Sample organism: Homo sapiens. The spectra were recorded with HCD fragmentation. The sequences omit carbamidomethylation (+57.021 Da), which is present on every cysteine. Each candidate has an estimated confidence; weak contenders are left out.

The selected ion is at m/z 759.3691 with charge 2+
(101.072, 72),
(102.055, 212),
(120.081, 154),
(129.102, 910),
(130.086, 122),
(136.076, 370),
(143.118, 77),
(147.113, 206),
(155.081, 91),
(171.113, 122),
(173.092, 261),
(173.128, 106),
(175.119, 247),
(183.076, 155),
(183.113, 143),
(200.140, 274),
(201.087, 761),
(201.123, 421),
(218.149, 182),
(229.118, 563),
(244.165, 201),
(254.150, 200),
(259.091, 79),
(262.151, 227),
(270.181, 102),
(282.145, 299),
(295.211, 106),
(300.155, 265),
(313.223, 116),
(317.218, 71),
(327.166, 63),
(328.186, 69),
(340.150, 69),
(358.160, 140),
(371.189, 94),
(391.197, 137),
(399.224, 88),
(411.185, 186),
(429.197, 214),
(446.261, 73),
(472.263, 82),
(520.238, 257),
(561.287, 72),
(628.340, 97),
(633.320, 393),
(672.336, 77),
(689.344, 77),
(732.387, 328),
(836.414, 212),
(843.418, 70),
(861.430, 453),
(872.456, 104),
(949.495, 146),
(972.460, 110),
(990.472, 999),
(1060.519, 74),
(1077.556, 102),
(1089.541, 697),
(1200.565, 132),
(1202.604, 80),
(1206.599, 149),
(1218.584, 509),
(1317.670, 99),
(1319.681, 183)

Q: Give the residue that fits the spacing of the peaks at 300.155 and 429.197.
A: The interval measures 129.042 and matches glutamate (E), residue mass 129.043.

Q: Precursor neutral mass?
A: 1516.724 Da, i.e. (m/z − 1.00728) × 2.

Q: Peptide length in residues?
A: 13 amino acid residues.

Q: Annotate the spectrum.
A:
102.06	a1
143.12	internal AV-CO
171.11	internal AV
173.09	a2
175.12	y1
183.08	b2-H2O
201.09	b2
201.12	internal VE-CO
229.12	internal VE
259.09	internal EE
262.15	y2
282.15	b3-H2O
300.16	b3
328.19	internal VEV
340.15	internal EVE-H2O
358.16	internal EVE
391.20	y3
399.22	internal AVEV
411.19	b4-H2O
429.20	b4
520.24	y4
633.32	y5
732.39	y6
843.42	y7-H2O
861.43	y7
972.46	y8-H2O
990.47	y8
1089.54	y9
1200.57	y10-H2O
1218.58	y10

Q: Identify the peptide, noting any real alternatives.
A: EAVEVEEVIEESR (prob. 0.99)

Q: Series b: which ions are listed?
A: b2, b3 and b4.

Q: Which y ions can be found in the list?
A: y1, y2, y3, y4, y5, y6, y7, y8, y9 and y10.